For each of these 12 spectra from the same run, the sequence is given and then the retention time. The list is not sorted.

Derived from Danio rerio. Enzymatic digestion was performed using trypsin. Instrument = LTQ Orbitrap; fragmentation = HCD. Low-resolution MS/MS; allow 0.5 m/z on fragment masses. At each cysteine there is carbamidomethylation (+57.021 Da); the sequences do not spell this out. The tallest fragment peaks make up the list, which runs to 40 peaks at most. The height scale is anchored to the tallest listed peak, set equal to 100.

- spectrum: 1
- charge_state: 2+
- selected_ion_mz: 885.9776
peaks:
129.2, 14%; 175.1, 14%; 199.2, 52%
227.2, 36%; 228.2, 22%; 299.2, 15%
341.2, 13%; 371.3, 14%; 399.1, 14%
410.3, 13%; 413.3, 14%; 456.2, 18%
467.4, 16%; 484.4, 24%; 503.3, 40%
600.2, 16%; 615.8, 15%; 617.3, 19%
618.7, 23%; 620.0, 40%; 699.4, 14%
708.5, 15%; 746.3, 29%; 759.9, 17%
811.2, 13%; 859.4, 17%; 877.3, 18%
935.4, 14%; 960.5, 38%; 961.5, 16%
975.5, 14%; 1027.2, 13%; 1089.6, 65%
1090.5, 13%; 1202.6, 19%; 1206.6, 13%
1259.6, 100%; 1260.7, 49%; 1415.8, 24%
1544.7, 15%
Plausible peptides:
1) LLEGVGLETLENPSATK (very strong, 99%)
Explained peaks: 199.2 a2, 227.2 b2, 413.3 b4, 484.4 a5, 503.3 y5, 600.2 y6-NH3, 617.3 y6, 699.4 y14-H2O²⁺, 708.5 y14²⁺, 746.3 y7, 859.4 y8, 877.3 p-H2O²⁺, 960.5 y9, 961.5 y9 iso1, 1089.6 y10, 1090.5 y10 iso1, 1202.6 y11, 1259.6 y12, 1260.7 y12 iso1, 1415.8 y14, 1544.7 y15
Retention time: 92.0 min

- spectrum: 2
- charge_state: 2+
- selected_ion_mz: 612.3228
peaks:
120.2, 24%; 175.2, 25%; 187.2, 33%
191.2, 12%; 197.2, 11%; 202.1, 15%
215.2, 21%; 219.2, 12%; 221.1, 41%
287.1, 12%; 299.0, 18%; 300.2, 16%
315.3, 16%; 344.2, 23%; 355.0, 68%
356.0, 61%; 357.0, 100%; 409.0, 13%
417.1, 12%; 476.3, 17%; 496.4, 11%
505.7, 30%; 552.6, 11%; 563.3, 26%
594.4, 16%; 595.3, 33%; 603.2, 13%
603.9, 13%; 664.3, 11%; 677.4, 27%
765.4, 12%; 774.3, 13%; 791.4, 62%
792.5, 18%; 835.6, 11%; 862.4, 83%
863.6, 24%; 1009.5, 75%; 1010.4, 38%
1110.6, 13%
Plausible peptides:
1) LTFANNSLTSR (very strong, 99%)
Explained peaks: 120.2 imm F, 175.2 y1, 187.2 a2, 197.2 b2-H2O, 215.2 b2, 344.2 b3-H2O, 476.3 y4, 496.4 y9-H2O²⁺, 505.7 y9²⁺, 563.3 y5, 603.2 p-H2O²⁺, 677.4 y6, 774.3 y7-NH3, 791.4 y7, 792.5 y7 iso1, 862.4 y8, 863.6 y8 iso1, 1009.5 y9, 1010.4 y9 iso1, 1110.6 y10
Retention time: 57.6 min

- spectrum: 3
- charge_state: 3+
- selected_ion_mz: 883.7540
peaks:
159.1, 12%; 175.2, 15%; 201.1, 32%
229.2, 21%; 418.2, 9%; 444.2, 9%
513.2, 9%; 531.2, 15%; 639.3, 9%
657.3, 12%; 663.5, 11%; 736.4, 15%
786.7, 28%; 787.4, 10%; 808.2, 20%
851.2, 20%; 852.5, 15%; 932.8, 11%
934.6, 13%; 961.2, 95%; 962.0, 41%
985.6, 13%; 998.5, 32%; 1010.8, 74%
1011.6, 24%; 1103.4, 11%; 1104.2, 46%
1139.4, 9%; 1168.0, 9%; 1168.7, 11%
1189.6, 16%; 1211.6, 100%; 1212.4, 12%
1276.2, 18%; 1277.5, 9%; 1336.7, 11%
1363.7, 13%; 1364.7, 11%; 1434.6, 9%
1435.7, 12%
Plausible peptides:
1) VESGAWVGYEHASYQGHQFVLER (very strong, 99%)
Explained peaks: 159.1 imm W, 175.2 y1, 201.1 a2, 229.2 b2, 444.2 b5, 663.5 y5, 736.4 y18³⁺, 786.7 y13²⁺, 851.2 y14²⁺, 852.5 b16-H2O²⁺, 932.8 y15²⁺, 961.2 y16²⁺, 985.6 y8, 1010.8 y17²⁺, 1103.4 y18²⁺, 1139.4 y19²⁺, 1168.0 y20²⁺, 1211.6 y21²⁺, 1363.7 y11, 1364.7 y11 iso1, 1434.6 y12
Retention time: 76.8 min

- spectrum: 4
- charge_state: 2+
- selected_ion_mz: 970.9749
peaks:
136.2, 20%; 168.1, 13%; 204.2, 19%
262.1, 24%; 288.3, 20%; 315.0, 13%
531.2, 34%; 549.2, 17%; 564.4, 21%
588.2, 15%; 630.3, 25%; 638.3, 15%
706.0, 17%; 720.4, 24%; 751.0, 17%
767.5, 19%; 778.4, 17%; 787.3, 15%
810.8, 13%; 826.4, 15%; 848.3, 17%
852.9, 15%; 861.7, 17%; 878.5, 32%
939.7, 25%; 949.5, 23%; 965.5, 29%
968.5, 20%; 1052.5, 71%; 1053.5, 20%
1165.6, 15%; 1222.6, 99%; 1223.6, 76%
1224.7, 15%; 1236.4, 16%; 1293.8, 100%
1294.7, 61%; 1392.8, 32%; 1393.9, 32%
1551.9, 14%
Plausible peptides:
1) TCEGTVAGLSSGQEYLLR (very strong, 99%)
Explained peaks: 136.2 imm Y, 262.1 b2, 288.3 y2, 531.2 b5-H2O, 549.2 b5, 564.4 y4, 630.3 b6-H2O, 638.3 y12-H2O²⁺, 878.5 y7, 965.5 y8, 1052.5 y9, 1053.5 y9 iso1, 1165.6 y10, 1222.6 y11, 1223.6 y11 iso1, 1293.8 y12, 1294.7 y12 iso1, 1392.8 y13, 1393.9 y13 iso1
Retention time: 81.8 min

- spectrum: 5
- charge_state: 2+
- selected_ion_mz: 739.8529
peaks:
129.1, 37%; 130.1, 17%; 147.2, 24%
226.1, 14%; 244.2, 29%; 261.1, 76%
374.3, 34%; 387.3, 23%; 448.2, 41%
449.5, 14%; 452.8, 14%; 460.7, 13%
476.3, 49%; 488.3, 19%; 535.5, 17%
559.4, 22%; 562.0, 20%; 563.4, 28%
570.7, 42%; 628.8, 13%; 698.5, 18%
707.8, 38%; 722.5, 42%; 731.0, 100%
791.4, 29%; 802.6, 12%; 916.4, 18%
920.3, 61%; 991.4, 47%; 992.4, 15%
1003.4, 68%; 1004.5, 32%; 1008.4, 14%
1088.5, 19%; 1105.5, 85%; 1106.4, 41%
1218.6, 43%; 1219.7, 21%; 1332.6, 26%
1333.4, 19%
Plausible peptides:
1) [Gln->pyro-Glu]-QNLHSNNEANINK (very strong, 99%)
Explained peaks: 129.1 y1-H2O, 147.2 y1, 226.1 b2, 244.2 y2-NH3, 261.1 y2, 374.3 y3, 460.7 b8²⁺, 476.3 b4, 488.3 y4, 559.4 y5, 562.0 y10-H2O²⁺, 563.4 b5, 570.7 y10²⁺, 731.0 p-H2O²⁺, 791.4 b7, 802.6 y7, 916.4 y8, 920.3 b8, 991.4 b9, 992.4 b9 iso1, 1003.4 y9, 1004.5 y9 iso1, 1088.5 b10-NH3, 1105.5 b10, 1106.4 b10 iso1, 1218.6 b11, 1219.7 b11 iso1, 1332.6 b12, 1333.4 b12 iso1
Retention time: 24.8 min

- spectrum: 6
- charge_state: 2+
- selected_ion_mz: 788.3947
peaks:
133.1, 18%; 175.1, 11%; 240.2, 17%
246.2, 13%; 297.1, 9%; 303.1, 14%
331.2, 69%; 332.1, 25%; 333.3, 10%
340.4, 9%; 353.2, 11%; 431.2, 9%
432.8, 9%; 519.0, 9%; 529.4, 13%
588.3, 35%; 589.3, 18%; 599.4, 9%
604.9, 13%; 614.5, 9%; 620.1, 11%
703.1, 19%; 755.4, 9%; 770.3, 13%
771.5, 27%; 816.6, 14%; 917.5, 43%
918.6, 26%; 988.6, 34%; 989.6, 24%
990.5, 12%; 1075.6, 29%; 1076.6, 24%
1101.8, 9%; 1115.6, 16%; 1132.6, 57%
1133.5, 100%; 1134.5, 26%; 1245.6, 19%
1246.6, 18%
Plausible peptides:
1) LGCIGSATLDGENIR (very strong, 99%)
Explained peaks: 175.1 y1, 303.1 a3, 331.2 b3, 529.4 y10-H2O²⁺, 588.3 y5 or b6, 614.5 y12-H2O²⁺, 816.6 y7, 917.5 y8, 918.6 y8 iso1, 988.6 y9, 989.6 y9 iso1, 1075.6 y10, 1076.6 y10 iso1, 1115.6 y11-NH3, 1132.6 y11, 1245.6 y12, 1246.6 y12 iso1
Retention time: 68.7 min

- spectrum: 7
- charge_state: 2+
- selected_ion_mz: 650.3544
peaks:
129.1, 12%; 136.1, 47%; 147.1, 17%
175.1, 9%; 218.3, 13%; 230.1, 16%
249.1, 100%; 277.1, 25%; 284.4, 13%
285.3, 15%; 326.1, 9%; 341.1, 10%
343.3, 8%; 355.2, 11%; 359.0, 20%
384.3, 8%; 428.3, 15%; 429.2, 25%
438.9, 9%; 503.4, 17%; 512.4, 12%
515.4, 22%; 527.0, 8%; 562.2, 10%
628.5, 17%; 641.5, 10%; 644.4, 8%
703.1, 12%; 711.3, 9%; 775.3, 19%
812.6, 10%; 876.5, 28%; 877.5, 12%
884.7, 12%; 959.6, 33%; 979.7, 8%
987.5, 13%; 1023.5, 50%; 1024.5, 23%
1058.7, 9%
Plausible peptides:
1) YIFTM[Oxidation]LSPLAK (very strong, 99%)
Explained peaks: 129.1 y1-H2O, 147.1 y1, 218.3 y2, 249.1 a2, 277.1 b2, 428.3 y4, 438.9 y8²⁺, 512.4 y9²⁺, 515.4 y5, 628.5 y6, 641.5 p-H2O²⁺, 775.3 y7, 876.5 y8, 877.5 y8 iso1, 1023.5 y9, 1024.5 y9 iso1
Retention time: 96.6 min

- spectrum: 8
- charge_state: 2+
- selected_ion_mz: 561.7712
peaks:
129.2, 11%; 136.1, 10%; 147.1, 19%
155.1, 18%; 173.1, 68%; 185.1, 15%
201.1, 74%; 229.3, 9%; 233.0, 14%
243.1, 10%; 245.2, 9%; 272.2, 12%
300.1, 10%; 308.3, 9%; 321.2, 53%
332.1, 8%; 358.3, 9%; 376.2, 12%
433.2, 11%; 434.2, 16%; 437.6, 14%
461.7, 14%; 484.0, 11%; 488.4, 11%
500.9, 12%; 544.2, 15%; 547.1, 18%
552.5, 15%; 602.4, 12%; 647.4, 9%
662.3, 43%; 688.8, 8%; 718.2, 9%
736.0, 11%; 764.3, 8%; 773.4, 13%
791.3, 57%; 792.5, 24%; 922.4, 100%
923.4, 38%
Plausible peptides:
1) AEMEDLISSK (very strong, 99%)
Explained peaks: 147.1 y1, 173.1 a2, 201.1 b2, 321.2 y3, 332.1 b3, 433.2 a4, 434.2 y4, 461.7 y8²⁺, 662.3 y6, 773.4 y7-H2O, 791.3 y7, 792.5 y7 iso1, 922.4 y8, 923.4 y8 iso1
Retention time: 56.3 min

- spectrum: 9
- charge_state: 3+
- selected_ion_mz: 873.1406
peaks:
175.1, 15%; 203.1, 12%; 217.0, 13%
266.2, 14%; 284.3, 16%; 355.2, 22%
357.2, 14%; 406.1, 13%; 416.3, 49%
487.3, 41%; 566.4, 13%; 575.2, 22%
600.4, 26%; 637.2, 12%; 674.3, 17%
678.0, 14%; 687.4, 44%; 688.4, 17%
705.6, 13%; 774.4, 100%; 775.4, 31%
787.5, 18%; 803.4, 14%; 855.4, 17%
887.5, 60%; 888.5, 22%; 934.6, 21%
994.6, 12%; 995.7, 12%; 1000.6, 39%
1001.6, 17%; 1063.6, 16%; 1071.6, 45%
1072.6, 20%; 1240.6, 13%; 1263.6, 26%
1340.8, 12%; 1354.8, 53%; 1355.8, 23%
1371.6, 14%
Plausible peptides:
1) MVACIVLFEAEPSVALISSLAGALR (very strong, 99%)
Explained peaks: 175.1 y1, 203.1 a2, 416.3 y4, 487.3 y5, 575.2 b5, 600.4 y6, 674.3 b6, 678.0 y14²⁺, 687.4 y7, 688.4 y7 iso1, 774.4 y8, 775.4 y8 iso1, 787.5 b7, 887.5 y9, 888.5 y9 iso1, 934.6 b8, 1000.6 y10, 1001.6 y10 iso1, 1063.6 b9, 1071.6 y11, 1072.6 y11 iso1, 1263.6 b11, 1354.8 y14, 1355.8 y14 iso1
Retention time: 112.8 min

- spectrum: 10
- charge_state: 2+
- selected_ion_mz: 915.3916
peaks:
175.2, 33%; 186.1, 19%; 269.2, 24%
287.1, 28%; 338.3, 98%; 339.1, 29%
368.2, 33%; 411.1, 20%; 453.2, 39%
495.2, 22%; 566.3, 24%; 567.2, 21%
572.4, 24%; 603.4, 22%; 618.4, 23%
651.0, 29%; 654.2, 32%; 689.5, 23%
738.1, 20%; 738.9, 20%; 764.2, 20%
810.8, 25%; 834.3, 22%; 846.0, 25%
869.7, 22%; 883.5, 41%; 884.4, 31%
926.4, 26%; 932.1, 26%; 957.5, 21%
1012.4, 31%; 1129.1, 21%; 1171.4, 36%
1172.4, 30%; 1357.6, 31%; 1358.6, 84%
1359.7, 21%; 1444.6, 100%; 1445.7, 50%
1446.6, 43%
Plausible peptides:
1) GQTVSGECQGEMLDYR (very strong, 99%)
Explained peaks: 175.2 y1, 186.1 b2, 269.2 b3-H2O, 287.1 b3, 338.3 y2, 368.2 b4-H2O, 453.2 y3, 566.3 y4, 651.0 y10²⁺, 883.5 y7, 1171.4 y9, 1172.4 y9 iso1, 1357.6 y11, 1444.6 y12, 1445.7 y12 iso1
Retention time: 52.8 min

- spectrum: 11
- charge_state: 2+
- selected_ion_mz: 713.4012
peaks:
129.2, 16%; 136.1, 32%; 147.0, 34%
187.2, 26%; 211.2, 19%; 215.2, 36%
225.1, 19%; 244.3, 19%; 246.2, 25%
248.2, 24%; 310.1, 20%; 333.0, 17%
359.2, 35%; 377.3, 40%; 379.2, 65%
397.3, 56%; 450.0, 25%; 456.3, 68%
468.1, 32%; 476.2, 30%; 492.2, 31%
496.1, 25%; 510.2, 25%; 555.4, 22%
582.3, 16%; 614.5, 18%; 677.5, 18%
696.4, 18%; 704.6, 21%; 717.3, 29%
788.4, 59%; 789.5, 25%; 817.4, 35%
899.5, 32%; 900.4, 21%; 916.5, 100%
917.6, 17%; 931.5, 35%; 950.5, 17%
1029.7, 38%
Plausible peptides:
1) [Gln->pyro-Glu]-QLATLQAQLVETK (very strong, 99%)
Explained peaks: 129.2 y1-H2O, 147.0 y1, 225.1 b2, 248.2 y2, 359.2 y6²⁺, 377.3 y3, 379.2 b4-H2O, 397.3 b4, 476.2 y4, 492.2 b5-H2O, 510.2 b5, 704.6 p-H2O²⁺, 717.3 y6, 788.4 y7, 789.5 y7 iso1, 916.5 y8, 917.6 y8 iso1, 950.5 b9, 1029.7 y9
Retention time: 104.7 min

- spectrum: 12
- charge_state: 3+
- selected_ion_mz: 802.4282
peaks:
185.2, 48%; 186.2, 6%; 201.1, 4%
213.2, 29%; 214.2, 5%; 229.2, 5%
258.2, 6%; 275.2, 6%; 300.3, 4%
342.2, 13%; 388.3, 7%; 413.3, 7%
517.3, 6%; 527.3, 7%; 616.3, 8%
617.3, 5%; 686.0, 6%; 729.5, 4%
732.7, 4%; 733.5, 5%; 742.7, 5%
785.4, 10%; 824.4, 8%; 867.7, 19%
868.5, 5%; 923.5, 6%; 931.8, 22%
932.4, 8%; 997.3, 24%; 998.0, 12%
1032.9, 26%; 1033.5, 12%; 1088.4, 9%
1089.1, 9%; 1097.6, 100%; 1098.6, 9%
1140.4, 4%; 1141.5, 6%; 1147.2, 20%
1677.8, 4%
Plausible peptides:
1) IVEAMQSYINREEIIVEIQK (very strong, 99%)
Explained peaks: 185.2 a2, 213.2 b2, 258.2 y2-NH3, 275.2 y2, 342.2 b3, 388.3 y3, 413.3 b4, 517.3 y4, 616.3 y5, 686.0 y11²⁺, 729.5 y6, 733.5 y12-H2O²⁺, 742.7 y12²⁺, 824.4 y13²⁺, 867.7 y14²⁺, 931.8 y15²⁺, 997.3 y16²⁺, 1032.9 y17²⁺, 1088.4 y18-H2O²⁺ or y18-NH3²⁺
Retention time: 97.5 min